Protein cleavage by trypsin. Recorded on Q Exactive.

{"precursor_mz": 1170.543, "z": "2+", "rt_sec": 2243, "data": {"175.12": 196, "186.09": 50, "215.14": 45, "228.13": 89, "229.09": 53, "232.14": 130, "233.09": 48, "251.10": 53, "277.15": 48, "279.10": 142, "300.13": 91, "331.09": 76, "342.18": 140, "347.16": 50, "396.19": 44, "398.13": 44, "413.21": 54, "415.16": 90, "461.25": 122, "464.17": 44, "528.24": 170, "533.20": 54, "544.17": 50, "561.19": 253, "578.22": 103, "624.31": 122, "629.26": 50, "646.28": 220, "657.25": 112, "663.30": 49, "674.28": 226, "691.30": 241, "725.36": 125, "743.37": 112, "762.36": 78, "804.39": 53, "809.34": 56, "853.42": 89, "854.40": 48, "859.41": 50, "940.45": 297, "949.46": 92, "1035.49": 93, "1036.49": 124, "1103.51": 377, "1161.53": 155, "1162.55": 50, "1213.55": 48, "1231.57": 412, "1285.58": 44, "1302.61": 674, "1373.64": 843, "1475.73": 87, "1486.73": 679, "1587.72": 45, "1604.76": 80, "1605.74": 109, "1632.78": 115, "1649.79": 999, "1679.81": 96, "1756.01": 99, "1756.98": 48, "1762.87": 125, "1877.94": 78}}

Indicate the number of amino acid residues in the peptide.
It contains 20 residues.

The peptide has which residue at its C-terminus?
That is arginine (R).

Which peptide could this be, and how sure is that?
YDANNIYLAAQYSQTYNATR (secure)

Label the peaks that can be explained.
175.12: y1; 461.25: y4; 624.31: y5; 725.36: y6; 853.42: y7; 940.45: y8; 1103.51: y9; 1231.57: y10; 1302.61: y11; 1373.64: y12; 1486.73: y13; 1649.79: y14; 1762.87: y15; 279.10: b2; 464.17: b4; 578.22: b5; 691.30: b6; 1213.55: y10-H2O; 1285.58: y11-NH3; 561.19: b5-NH3; 674.28: b6-NH3; 251.10: a2; 186.09: AN internal; 228.13: NI internal; 229.09: NN internal; 277.15: IY internal; 300.13: ANN internal; 342.18: NNI internal; 413.21: ANNI internal; 415.16: DANN internal